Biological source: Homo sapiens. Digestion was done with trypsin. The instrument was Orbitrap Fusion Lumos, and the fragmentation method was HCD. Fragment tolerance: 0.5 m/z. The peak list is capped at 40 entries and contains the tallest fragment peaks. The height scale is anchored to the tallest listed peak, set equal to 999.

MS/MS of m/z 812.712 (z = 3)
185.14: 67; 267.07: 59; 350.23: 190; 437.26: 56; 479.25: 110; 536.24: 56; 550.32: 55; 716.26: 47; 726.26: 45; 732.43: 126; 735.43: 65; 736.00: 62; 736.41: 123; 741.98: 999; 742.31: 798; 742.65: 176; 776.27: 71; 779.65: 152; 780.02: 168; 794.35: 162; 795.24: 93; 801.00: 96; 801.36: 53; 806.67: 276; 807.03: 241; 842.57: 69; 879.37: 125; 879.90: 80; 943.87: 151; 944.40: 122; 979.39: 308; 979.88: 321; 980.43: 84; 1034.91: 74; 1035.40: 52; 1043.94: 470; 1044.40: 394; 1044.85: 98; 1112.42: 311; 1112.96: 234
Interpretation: no peptide assigned